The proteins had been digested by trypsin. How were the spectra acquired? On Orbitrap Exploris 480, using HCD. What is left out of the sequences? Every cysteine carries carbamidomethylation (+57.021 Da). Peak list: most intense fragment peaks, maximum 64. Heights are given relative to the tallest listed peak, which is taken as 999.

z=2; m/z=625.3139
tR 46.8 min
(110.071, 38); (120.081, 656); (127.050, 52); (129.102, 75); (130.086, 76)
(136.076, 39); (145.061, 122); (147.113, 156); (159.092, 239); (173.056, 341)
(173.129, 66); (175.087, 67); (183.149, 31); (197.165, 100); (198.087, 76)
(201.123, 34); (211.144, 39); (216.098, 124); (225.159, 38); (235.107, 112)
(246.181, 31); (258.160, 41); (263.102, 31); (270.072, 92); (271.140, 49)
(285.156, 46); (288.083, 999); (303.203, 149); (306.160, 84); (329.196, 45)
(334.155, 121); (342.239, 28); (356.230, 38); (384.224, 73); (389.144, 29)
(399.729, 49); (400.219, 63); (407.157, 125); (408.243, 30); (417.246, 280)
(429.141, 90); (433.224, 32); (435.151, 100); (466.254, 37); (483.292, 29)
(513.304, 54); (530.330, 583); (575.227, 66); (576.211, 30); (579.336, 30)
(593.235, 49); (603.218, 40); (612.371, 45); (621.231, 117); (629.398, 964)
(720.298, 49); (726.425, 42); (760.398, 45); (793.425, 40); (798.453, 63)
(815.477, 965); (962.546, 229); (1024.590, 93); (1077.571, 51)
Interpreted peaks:
120.081 immonium F
129.102 y1-H2O
130.086 y1-NH3
145.061 a2
147.113 y1
159.092 immonium W
173.056 b2
235.107 internal DF-CO
246.181 y2
263.102 internal DF
270.072 b3-H2O
271.140 internal NGV
285.156 internal LNG
288.083 b3
303.203 y3
306.160 internal FW-CO
334.155 internal FW
384.224 internal VLNG
399.729 y7-NH3++
400.219 y4-NH3
407.157 a4
408.243 y7++
417.246 y4
433.224 internal FWV
435.151 b4
513.304 y5-NH3
530.330 y5
593.235 a5
603.218 b5-H2O
612.371 y6-NH3
621.231 b5
629.398 y6
720.298 b6
798.453 y7-NH3
815.477 y7
962.546 y8
1077.571 y9
Sequences that fit:
1. DGDFWVLNGVK (confidence 0.99)
Monoisotopic mass: 1248.6139 Da; Cleavages seen: 9 of 10; Measured neutral mass: 1248.613 Da; Order not fixed by the main ion series: D1-G2